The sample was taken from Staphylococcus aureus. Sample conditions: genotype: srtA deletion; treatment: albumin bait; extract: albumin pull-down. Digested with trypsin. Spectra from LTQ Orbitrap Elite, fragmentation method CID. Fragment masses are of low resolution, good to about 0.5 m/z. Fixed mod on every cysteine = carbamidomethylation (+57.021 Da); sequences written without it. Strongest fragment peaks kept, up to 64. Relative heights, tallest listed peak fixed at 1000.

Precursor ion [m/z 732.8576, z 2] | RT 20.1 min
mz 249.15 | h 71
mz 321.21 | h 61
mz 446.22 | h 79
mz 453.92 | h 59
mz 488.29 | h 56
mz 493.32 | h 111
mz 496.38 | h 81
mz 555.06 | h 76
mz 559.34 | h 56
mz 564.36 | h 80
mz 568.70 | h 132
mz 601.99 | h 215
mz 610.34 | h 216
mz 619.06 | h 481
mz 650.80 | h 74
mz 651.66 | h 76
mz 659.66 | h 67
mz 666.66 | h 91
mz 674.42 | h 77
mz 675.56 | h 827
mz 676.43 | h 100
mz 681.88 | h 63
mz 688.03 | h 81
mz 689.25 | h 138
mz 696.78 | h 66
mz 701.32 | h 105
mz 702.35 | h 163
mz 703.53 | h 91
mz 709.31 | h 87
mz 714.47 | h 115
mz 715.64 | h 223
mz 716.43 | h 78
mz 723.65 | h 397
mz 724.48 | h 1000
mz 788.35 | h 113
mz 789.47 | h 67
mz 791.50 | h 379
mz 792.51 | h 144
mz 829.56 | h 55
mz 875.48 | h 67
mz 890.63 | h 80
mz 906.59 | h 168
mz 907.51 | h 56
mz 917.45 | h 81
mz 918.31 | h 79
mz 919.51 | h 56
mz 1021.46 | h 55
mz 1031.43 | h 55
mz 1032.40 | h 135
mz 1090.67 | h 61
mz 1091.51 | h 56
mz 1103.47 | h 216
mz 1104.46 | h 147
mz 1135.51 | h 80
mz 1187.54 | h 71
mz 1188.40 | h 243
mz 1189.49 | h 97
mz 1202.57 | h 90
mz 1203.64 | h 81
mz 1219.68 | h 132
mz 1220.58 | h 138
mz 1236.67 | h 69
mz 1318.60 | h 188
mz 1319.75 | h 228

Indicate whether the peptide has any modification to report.
Modifications to report: none.

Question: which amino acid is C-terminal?
Lysine, i.e. K.

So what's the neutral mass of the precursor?
1463.701 Da. Working: subtract the proton mass 1.00728 from the m/z, then multiply by 2.

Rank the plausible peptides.
DITNDDFRNQVK (99%)

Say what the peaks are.
y4+ 488.29, y6+ +FR 791.50, y7+ +D 906.59, y7++ 453.92, y8+ +D 1021.46, y9+ +N 1135.51, y9++ 568.70, y10+ +T 1236.67, y10++ 619.06, y11++ +I 675.56, b5+ 559.34, b6+ +D 674.42, b10+ 1219.68, b11+ +V 1318.60, b10-NH3+ 1202.57, precursor-H2O++ 723.65, y6+ isotope 792.51, y7+ isotope 907.51, b10-NH3+ isotope 1203.64

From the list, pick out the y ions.
y4, y6, y7, y8, y9, y10 and y11.